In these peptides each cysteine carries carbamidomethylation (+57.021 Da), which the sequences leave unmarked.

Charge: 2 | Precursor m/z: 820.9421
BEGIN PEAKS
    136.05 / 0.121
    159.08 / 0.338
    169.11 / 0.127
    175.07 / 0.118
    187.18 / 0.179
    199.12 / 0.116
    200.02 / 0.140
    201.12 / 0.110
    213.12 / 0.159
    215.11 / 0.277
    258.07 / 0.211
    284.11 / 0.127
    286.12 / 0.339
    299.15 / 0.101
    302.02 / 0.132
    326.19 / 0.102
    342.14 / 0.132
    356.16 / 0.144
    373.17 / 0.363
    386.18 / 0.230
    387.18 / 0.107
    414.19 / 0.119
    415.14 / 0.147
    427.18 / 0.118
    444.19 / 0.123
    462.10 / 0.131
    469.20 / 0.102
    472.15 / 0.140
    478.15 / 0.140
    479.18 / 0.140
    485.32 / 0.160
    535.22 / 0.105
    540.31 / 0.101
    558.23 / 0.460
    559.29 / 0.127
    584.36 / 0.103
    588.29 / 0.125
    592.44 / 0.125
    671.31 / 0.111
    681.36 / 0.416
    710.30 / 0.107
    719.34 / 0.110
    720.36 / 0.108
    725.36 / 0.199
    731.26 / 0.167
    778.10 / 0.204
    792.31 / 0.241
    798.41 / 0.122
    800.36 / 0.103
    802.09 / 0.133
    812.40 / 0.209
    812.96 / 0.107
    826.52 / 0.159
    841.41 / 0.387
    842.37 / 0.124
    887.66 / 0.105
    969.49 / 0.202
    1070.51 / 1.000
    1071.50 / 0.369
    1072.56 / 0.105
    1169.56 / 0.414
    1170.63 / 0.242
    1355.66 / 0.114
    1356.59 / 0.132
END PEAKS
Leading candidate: DVAWVTQGLLGQPTR, 99%
Monoisotopic mass: 1639.8682 Da
Precursor mass error: +0.9 ppm
Bond coverage: 10 of 14
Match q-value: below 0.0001
Protein: Phosphoribosylformylglycinamidine synthase subunit PurQ (purQ, Q113W6)
Protein's organism: Trichodesmium erythraeum
Stretches of unproven order: D1-V2, G8-L9, G11-Q12, P13-T14
Assignments:
BEGIN PEAKS
    136.05 / 0.121 ?
    159.08 / 0.338 Imm-W
    169.11 / 0.127 ?
    175.07 / 0.118 y1
    187.18 / 0.179 ?
    199.12 / 0.116 ?
    200.02 / 0.140 ?
    201.12 / 0.110 ?
    213.12 / 0.159 ?
    215.11 / 0.277 b2
    258.07 / 0.211 a3 or y2-18
    284.11 / 0.127 ?
    286.12 / 0.339 b3
    299.15 / 0.101 ?
    302.02 / 0.132 ?
    326.19 / 0.102 ?
    342.14 / 0.132 ?
    356.16 / 0.144 y3-17
    373.17 / 0.363 y3
    386.18 / 0.230 ?
    387.18 / 0.107 ?
    414.19 / 0.119 ?
    415.14 / 0.147 ?
    427.18 / 0.118 ?
    444.19 / 0.123 a4
    462.10 / 0.131 ?
    469.20 / 0.102 ?
    472.15 / 0.140 b4
    478.15 / 0.140 ?
    479.18 / 0.140 ?
    485.32 / 0.160 y9^2+
    535.22 / 0.105 ?
    540.31 / 0.101 ?
    558.23 / 0.460 y5
    559.29 / 0.127 y5 iso1
    584.36 / 0.103 ?
    588.29 / 0.125 ?
    592.44 / 0.125 ?
    671.31 / 0.111 y6
    681.36 / 0.416 ?
    710.30 / 0.107 ?
    719.34 / 0.110 ?
    720.36 / 0.108 ?
    725.36 / 0.199 ?
    731.26 / 0.167 ?
    778.10 / 0.204 ?
    792.31 / 0.241 ?
    798.41 / 0.122 ?
    800.36 / 0.103 b7
    802.09 / 0.133 ?
    812.40 / 0.209 ?
    812.96 / 0.107 ?
    826.52 / 0.159 ?
    841.41 / 0.387 y8
    842.37 / 0.124 y8 iso1
    887.66 / 0.105 ?
    969.49 / 0.202 y9
    1070.51 / 1.000 y10
    1071.50 / 0.369 y10 iso1
    1072.56 / 0.105 ?
    1169.56 / 0.414 y11
    1170.63 / 0.242 y11 iso1
    1355.66 / 0.114 y12
    1356.59 / 0.132 ?
END PEAKS

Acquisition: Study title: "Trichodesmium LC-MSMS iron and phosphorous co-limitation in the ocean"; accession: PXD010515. organism=Trichodesmium erythraeum IMS101. The sample: strain: IMS101. Proteins were proteolysed with trypsin. The instrument was Orbitrap Fusion. Low-resolution MS/MS; allow 0.5 m/z on fragment masses.